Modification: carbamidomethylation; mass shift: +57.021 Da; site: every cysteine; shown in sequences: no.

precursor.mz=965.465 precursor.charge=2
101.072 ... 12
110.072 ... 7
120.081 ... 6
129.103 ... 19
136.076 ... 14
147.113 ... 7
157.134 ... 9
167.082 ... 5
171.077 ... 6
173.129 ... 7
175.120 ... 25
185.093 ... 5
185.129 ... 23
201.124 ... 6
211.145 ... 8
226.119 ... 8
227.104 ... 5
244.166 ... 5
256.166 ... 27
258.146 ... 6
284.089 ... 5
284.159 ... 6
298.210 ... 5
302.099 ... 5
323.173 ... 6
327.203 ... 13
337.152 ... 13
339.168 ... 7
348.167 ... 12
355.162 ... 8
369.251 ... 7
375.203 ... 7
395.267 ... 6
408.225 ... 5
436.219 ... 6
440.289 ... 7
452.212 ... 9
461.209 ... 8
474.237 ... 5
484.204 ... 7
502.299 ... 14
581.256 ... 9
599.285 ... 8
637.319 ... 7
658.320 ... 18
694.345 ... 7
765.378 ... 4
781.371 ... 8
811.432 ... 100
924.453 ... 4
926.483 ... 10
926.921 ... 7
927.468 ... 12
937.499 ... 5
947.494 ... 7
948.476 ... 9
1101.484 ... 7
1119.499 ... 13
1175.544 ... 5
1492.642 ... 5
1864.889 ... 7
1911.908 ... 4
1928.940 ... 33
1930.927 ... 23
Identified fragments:
- y1, 175.12
- b3-H2O, 284.09
- b3, 302.10
- internal MVKD, 474.24
- b5-H2O, 484.20
- y4, 502.30
- internal PPDVLD, 637.32
- y14++, 765.38
- y7, 811.43
- b11-H2O, 1101.48
- b11, 1119.50
First choice: EGDVTSGMVKDPPDVLDR
Estimated confidence: 90%
Intensity explained: 28%; Bond coverage: 5 of 17; Source protein: Zinc finger RNA-binding protein (ZFR, Q96KR1); Protein positions: 879-896; Taxon: Homo sapiens; Observed mass: 1928.915 Da; Residues the ladder does not order: E1-D3, T5-D11, P12-D14, V15-D17

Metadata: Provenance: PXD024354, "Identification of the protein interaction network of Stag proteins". In terms of species, the sample is from Homo sapiens. The sample: strain: HCT116 RAD21-mAID-mClover OsTIR1; material: chromatin-bound protein immunoprecipitate. The peptides result from digestion with trypsin. Data acquired on Q Exactive. The software merged each recognised isotope cluster into one peak at charge 1.